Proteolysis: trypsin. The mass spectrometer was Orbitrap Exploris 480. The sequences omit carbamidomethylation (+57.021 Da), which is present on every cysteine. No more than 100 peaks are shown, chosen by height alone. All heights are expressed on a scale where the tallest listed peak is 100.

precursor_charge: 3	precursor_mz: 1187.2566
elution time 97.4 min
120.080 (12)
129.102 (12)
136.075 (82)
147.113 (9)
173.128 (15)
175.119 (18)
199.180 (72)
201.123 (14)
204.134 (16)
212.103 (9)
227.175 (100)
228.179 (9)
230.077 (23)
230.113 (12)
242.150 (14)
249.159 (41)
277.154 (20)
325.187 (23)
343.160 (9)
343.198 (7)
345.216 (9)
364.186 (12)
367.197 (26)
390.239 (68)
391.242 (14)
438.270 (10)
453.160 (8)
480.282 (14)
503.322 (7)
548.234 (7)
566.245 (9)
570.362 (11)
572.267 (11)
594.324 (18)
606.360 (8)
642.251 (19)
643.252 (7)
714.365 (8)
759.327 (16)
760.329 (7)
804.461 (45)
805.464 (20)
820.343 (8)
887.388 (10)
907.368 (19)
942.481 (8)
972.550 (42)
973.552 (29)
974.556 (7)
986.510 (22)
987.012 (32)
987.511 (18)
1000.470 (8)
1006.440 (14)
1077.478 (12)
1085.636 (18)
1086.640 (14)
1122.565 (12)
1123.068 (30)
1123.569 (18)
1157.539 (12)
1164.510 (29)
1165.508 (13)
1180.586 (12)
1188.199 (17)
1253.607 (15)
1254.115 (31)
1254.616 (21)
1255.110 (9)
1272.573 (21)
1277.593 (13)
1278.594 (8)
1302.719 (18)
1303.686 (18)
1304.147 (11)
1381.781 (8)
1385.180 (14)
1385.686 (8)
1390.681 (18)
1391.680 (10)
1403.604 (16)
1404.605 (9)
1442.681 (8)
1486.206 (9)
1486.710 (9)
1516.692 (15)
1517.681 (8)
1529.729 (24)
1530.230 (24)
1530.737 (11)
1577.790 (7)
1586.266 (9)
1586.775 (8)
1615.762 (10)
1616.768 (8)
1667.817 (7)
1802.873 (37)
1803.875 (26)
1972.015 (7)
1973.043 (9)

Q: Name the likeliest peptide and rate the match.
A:
1. LIYISSDYVFDGTNPPYREEDIPAPLNLYGK | high

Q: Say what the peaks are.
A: F immonium = 120.080 | y1-H2O = 129.102 | Y immonium = 136.075 | y1 = 147.113 | a2 = 199.180 | y2 = 204.134 | b2 = 227.175 | b2 M+1 = 228.179 | int(PLN) = 325.187 | int(YIS) = 364.186 | y3 = 367.197 | b3 = 390.239 | b3 M+1 = 391.242 | int(PLNL) = 438.270 | int(SSDY) = 453.160 | y4 = 480.282 | b4 = 503.322 | y5 = 594.324 | int(PAPLNL) = 606.360 | y7 = 804.461 | y7 M+1 = 805.464 | y9 = 972.550 | y9 M+1 = 973.552 | y9 M+2 = 974.556 | y17++ = 986.510 | y17++ M+1 = 987.012 | y17++ M+2 = 987.511 | y10 = 1085.636 | y10 M+1 = 1086.640 | y20++ = 1122.565 | y20++ M+1 = 1123.068 | y20++ M+2 = 1123.569 | y22++ = 1253.607 | y22++ M+1 = 1254.115 | y22++ M+2 = 1254.616 | y22++ M+3 = 1255.110 | y17 = 1972.015

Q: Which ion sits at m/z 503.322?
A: mz=503.322; ion=b4; description=the first 4 residues (LIYI), charge 1+

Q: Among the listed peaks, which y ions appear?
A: y1, y2, y3, y4, y5, y7, y9, y10, y17, y20 and y22.

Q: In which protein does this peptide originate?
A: Methionine adenosyltransferase 2 subunit beta (MAT2B, Q9NZL9, Homo sapiens), residues 131 to 161.

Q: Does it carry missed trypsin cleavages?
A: The count is 1, after R18.